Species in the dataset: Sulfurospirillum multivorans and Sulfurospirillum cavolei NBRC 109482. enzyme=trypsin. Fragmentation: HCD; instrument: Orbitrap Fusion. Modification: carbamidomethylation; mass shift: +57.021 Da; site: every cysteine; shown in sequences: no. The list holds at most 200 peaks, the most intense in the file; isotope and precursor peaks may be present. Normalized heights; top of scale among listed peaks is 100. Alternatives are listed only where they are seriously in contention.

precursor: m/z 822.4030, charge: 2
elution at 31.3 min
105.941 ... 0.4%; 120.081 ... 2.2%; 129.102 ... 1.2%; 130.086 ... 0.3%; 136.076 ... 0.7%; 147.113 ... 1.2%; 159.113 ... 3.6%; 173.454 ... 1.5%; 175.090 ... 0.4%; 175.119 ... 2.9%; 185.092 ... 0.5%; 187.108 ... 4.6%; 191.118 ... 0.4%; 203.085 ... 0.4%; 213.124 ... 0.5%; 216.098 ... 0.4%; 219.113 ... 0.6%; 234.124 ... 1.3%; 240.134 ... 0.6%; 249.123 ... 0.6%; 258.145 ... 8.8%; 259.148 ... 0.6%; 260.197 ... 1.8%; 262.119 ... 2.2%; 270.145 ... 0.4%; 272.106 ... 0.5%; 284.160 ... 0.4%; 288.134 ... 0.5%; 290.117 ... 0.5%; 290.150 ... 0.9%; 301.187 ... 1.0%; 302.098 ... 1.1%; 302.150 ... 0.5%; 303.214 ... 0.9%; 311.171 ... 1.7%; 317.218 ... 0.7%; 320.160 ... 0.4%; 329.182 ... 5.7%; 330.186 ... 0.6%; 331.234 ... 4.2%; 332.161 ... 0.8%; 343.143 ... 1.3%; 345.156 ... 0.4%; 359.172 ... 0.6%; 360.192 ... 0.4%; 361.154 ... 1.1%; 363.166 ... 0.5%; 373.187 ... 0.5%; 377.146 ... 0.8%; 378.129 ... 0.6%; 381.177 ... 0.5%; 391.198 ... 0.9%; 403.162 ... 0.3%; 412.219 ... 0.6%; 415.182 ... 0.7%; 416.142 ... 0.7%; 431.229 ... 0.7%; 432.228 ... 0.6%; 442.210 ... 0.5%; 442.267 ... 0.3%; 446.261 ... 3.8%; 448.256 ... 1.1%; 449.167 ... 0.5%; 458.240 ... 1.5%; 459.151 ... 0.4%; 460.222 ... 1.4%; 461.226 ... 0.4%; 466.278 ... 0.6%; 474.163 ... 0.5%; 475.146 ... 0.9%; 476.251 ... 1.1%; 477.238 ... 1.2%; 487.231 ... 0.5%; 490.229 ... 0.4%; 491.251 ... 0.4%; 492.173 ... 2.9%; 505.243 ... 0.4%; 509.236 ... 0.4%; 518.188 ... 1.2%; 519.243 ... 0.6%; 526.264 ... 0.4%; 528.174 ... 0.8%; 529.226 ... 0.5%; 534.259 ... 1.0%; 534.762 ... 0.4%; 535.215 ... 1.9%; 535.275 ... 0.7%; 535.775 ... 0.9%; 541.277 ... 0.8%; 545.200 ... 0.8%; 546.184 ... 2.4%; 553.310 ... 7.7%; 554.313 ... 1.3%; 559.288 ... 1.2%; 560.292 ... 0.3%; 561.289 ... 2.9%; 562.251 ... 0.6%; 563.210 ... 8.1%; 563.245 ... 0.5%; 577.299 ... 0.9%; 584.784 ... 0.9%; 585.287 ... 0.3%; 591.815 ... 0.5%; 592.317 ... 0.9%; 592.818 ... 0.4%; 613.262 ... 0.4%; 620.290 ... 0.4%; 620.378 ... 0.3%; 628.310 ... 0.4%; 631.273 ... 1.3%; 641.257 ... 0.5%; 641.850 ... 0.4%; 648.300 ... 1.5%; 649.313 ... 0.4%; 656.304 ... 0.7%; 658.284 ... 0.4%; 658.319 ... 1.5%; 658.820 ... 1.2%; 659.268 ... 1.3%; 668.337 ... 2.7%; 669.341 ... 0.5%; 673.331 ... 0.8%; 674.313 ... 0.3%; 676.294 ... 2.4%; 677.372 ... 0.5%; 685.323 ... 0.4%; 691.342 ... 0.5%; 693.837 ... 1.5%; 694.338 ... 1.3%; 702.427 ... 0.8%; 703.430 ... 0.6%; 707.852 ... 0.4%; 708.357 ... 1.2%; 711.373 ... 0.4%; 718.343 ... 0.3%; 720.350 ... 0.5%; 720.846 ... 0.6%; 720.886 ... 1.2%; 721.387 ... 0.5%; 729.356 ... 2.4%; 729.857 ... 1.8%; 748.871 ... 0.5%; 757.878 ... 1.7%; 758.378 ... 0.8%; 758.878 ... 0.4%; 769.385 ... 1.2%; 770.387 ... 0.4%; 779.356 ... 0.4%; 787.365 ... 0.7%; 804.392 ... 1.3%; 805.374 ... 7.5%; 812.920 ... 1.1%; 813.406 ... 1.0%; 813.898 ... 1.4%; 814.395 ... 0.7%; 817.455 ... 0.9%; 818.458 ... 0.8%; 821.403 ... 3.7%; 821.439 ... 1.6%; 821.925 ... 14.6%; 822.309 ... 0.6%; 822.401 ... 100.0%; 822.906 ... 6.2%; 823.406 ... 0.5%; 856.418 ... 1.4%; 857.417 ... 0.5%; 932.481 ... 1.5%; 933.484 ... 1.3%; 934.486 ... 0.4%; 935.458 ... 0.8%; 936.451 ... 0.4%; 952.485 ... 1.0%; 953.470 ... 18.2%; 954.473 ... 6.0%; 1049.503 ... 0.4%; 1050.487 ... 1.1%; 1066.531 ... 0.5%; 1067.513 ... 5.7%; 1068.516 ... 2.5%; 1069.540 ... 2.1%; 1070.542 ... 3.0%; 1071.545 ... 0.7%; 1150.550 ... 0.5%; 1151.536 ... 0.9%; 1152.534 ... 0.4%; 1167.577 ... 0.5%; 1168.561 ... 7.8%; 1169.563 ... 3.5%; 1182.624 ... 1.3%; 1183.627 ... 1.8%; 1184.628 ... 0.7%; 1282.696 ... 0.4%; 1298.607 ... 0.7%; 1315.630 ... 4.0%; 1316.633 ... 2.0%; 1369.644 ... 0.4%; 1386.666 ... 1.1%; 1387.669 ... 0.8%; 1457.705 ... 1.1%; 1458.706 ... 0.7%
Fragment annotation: 175.119 is y1 +R; 303.214 is y2 +K; 466.278 is y3 +Y; 553.310 is y4 +S; 668.337 is y5 +N(deam); 769.385 is y6 +T; 856.418 is y7 +S; 953.470 is y8 +P; 477.238 is y8(2+); 1067.513 is y9 +N; 534.259 is y9(2+); 1168.561 is y10 +T; 584.784 is y10(2+); 1315.630 is y11 +F; 658.319 is y11(2+); 1386.666 is y12 +A; 693.837 is y12(2+); 1457.705 is y13 +A; 729.356 is y13(2+); 187.108 is b2 +SV; 258.145 is b3 +A; 329.182 is b4 +A; 476.251 is b5 +F; 577.299 is b6 +T; 691.342 is b7 +N; 935.458 is y8-H2O; 1049.503 is y9-H2O; 1050.487 is y9-NH3; 1150.550 is y10-H2O; 1151.536 is y10-NH3; 1298.607 is y11-NH3; 649.313 is y11-H2O(2+); 1369.644 is y12-NH3; 685.323 is y12-NH3(2+); 720.350 is y13-H2O(2+); 720.846 is y13-NH3(2+); 240.134 is b3-H2O; 311.171 is b4-H2O; 458.240 is b5-H2O; 559.288 is b6-H2O; 673.331 is b7-H2O; 674.313 is b7-NH3; 159.113 is a2; 301.187 is a4; 448.256 is a5; 813.406 is prec-H2O(2+); 813.898 is prec-NH3(2+); 822.401 is prec(2+); 185.092 is int. PS; 191.118 is int. AF-CO; 216.098 is int. TN; 219.113 is int. AF; 249.123 is int. FT; 290.150 is int. AAF; 302.150 is int. AFT-H2O; 320.160 is int. AFT; 345.156 is int. FTN-H2O; 363.166 is int. FTN; 391.198 is int. AAFT; 460.222 is int. FTNP; 120.081 is F immonium; 136.076 is Y immonium; 259.148 is b3 13C; 330.186 is b4 13C; 461.226 is int. FTNP 13C; 534.762 is y9(2+) 13C; 554.313 is y4 13C; 560.292 is b6-H2O 13C; 585.287 is y10(2+) 13C; 658.820 is y11(2+) 13C; 669.341 is y5 13C; 694.338 is y12(2+) 13C; 729.857 is y13(2+) 13C; 770.387 is y6 13C; 814.395 is prec-NH3(2+) 13C; 822.906 is prec(2+) 13C; 823.406 is prec(2+) 13C2; 857.417 is y7 13C; 954.473 is y8 13C; 1068.516 is y9 13C; 1152.534 is y10-NH3 13C; 1169.563 is y10 13C; 1316.633 is y11 13C; 1387.669 is y12 13C; 1458.706 is y13 13C
Assignment: SVAAFTNPSTN(deam)SYKR (99%)
Mods: deamidation on N11
Monoisotopic mass: 1642.7951 Da
Precursor mass error: -2.2 ppm
Intensity explained: 65%
Cleavages seen: 13 of 14
Order not fixed by the main ion series: S1-V2